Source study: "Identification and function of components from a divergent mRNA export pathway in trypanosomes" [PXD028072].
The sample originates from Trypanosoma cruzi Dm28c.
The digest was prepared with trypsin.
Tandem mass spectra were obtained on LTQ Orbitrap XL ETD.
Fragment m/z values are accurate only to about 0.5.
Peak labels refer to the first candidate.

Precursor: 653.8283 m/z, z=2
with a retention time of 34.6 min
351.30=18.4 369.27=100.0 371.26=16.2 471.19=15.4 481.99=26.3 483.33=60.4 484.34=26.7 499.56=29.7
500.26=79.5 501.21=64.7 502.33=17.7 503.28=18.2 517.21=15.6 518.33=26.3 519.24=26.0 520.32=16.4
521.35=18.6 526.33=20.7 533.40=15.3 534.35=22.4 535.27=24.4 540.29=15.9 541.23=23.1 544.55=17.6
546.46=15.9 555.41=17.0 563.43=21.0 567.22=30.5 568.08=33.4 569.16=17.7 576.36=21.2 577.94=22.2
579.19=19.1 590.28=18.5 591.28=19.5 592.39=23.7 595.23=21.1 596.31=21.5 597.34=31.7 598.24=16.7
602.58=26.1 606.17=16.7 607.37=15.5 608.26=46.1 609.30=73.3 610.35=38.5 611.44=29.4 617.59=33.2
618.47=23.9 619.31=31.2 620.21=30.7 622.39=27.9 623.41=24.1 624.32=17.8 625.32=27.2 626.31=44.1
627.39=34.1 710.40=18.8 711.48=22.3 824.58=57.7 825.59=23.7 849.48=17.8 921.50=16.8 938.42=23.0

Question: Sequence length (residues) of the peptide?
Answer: 12 amino acid residues.

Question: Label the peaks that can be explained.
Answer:
- y3 +PPR, 369.27
- y4 +N, 483.33
- y5 +I, 596.31
- y6 +N, 710.40
- b5, 526.33
- b6 +A, 597.34
- b7 +N, 711.48
- b8 +I, 824.58
- b9 +N, 938.42
- y3-18, 351.30
- b9-17, 921.50
- y4 iso1, 484.34
- b6 iso1, 598.24
- b8 iso1, 825.59

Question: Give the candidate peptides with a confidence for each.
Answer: [-17.0265]-QQSQAANINPPR
Certainty: 0.99
Other possibilities: n/a

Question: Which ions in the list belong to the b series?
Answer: b5, b6, b7, b8 and b9.